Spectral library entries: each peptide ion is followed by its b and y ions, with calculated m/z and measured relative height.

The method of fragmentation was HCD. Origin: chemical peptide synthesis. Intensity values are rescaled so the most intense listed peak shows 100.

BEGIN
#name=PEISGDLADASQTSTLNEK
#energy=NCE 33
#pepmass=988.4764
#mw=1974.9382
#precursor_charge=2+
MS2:
#1 147.113	5 y1+
#2 227.103	100 b2+
#3 276.155	7 y2+
#4 340.187	28 b3+
#5 390.198	20 y3+
#6 427.219	10 b4+
#7 503.282	11 y4+
#8 599.267	24 b6+
#9 604.330	12 y5+
#10 691.362	16 y6+
#11 712.351	3 b7+
#12 783.388	5 b8+
#13 792.410	17 y7+
#14 898.415	11 b9+
#15 920.468	7 y8+
#16 969.452	4 b10+
#17 1007.500	18 y9+
#18 1078.537	20 y10+
#19 1193.564	22 y11+
#20 1264.602	23 y12+
#21 1377.686	10 y13+
#22 1492.713	5 y14+
#23 1549.734	11 y15+
#24 1636.766	18 y16+
#25 1749.850	5 y17+
END

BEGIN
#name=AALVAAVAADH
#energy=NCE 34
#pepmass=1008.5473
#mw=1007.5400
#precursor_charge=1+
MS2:
#1 143.081	6 b2+
#2 156.077	67 y1+
#3 256.166	63 b3+
#4 271.104	48 y2+
#5 342.141	41 y3+
#6 355.234	53 b4+
#7 413.178	80 y4+
#8 426.271	75 b5+
#9 497.308	100 b6+
#10 512.246	34 y5+
#11 583.283	22 y6+
#12 596.377	28 b7+
#13 654.321	17 y7+
#14 667.414	11 b8+
#15 738.451	2 b9+
#16 753.389	5 y8+
#17 866.473	2 y9+
END

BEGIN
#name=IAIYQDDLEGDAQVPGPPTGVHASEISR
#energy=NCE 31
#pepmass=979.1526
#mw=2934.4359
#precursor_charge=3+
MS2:
#1 175.119	7 y1+
#2 185.128	32 b2+
#3 262.151	3 y2+
#4 298.213	17 b3+
#5 375.235	4 y3+
#6 400.206	3 y7++
#7 461.276	2 b4+
#8 478.251	2 y9++
#9 504.278	2 y4+
#10 577.302	6 y11++
#11 589.334	3 b5+
#12 591.310	7 y5+
#13 625.828	51 y12++
#14 654.339	14 y13++
#15 662.347	8 y6+
#16 702.865	100 y14++
#17 704.361	9 b6+
#18 752.399	10 y15++
#19 799.406	12 y7+
#20 819.388	7 b7+
#21 851.947	3 y17++
#22 898.474	3 y8+
#23 909.461	2 y18++
#24 932.472	5 b8+
#25 955.496	6 y9+
#26 1002.493	5 y20++
#27 1056.543	3 y10+
#28 1061.515	3 b9+
#29 1153.596	10 y11+
#30 1174.062	2 y23++
#31 1233.563	4 b11+
#32 1238.091	3 y24++
#33 1250.649	7 y12+
#34 1307.670	7 y13+
#35 1319.623	3 y25++
#36 1404.723	64 y14+
#37 1503.791	3 y15+
END

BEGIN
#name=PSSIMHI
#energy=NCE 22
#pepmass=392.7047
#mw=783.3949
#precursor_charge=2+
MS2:
#1 132.102	4 y1+
#2 185.092	24 b2+
#3 269.161	34 y2+
#4 272.124	3 b3+
#5 327.157	50 b6++
#6 385.208	9 b4+
#7 400.201	16 y3+
#8 513.285	5 y4+
#9 516.249	15 b5+
#10 600.317	52 y5+
#11 653.308	12 b6+
#12 687.349	100 y6+
END

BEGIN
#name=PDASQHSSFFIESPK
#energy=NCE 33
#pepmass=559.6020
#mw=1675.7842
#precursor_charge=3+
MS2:
#1 147.113	47 y1+
#2 213.087	57 b2+
#3 244.166	100 y2+
#4 284.124	27 b3+
#5 318.640	49 b6++
#6 331.198	61 y3+
#7 362.156	32 b7++
#8 405.672	17 b8++
#9 460.240	33 y4+
#10 479.207	14 b9++
#11 499.215	20 b5+
#12 552.741	21 b10++
#13 573.324	37 y5+
#14 589.796	36 y10++
#15 609.283	5 b11++
#16 636.274	15 b6+
#17 697.341	34 y12++
#18 720.393	42 y6+
#19 732.859	37 y13++
#20 790.373	91 y14++
#21 867.461	24 y7+
#22 954.493	40 y8+
#23 957.406	6 b9+
#24 1041.525	52 y9+
#25 1104.474	11 b10+
#26 1178.584	13 y10+
END